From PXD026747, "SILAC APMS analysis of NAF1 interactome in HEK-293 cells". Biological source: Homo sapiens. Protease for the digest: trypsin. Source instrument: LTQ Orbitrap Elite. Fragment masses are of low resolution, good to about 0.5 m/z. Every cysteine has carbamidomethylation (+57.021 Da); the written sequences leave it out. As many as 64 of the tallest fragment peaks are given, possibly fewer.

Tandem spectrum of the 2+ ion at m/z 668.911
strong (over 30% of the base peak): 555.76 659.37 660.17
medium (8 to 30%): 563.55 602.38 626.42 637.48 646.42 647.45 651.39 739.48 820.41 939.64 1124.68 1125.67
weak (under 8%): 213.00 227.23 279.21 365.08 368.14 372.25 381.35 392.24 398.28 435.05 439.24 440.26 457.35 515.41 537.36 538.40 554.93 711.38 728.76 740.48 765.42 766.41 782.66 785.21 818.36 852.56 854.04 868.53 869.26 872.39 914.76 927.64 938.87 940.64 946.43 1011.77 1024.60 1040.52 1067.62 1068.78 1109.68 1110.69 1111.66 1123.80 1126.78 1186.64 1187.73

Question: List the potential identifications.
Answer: LVGQSIIAYLQK[Label:2H(4)], near certain

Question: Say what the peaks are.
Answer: 279.21 y2; 392.24 y3; 398.28 b4; 537.36 y4-H2O; 626.42 y5; 660.17 precursor-H2O++; 711.38 b7; 739.48 y6; 740.48 y6 isotope; 765.42 b8-NH3; 852.56 y7; 927.64 b9-H2O; 939.64 y8; 940.64 y8 isotope; 1124.68 y10; 1125.67 y10 isotope

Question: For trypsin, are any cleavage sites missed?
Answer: Missed sites: 0.

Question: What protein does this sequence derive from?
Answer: Coatomer subunit alpha (COPA, P53621), residues 620 to 631.

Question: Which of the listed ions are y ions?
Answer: y2, y3, y5, y6, y7, y8 and y10.

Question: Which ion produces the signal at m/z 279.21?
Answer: Peak m/z 279.21 -> y2: the last 2 residues (QK), charge 1+.